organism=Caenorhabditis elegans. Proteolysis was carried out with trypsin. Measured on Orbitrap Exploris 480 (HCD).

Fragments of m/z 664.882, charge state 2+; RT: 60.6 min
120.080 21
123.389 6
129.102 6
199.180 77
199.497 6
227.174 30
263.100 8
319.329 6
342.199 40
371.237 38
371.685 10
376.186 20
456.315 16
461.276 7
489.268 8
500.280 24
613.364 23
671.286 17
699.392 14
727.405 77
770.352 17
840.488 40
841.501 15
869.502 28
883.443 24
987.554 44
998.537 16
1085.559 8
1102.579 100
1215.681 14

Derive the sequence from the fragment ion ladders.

The precursor, m/z 664.882 with charge state 2+, has neutral mass 1327.749 Da.

y ladder from the C-terminus, baseline water + proton = 19.018:
y? 371.237: +352.219 = residues not identified by this step
y? 500.280: +129.043 = E
y? 613.364: +113.084 = L/I
y? 727.405: +114.041 = N
y? 840.488: +113.083 = L/I
y? 987.554: +147.066 = F
y? 1102.579: +115.025 = D
Last y ion to MH+: 226.18 = maybe L/I + L/I

b ladder, starting at 1.007 for a proton, read from the N-terminus:
b2 227.174: +226.167 = maybe L/I + L/I
b3 342.199: +115.025 = D
b4 489.268: +147.069 = F

These steps get as far as (226.167 Da)DFLNLE(352.219 Da), leaving the gaps open. L = Leu or Ile.

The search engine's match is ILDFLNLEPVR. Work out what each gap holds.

IL weighs 226.168, for the gap of 226.167.
PVR weighs 352.222, for the gap of 352.219.
Whole peptide: calculated 1327.750 Da, measured 1327.749.

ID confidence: 99%
Peak annotations: {"120.080": "Imm-F", "199.180": "a2", "227.174": "b2", "263.100": "int(DF)", "342.199": "b3", "371.237": "y3", "376.186": "int(LDF)", "461.276": "a4", "489.268": "b4", "500.280": "y4", "613.364": "y5", "727.405": "y6", "840.488": "y7", "987.554": "y8", "1085.559": "y9-NH3", "1102.579": "y9"}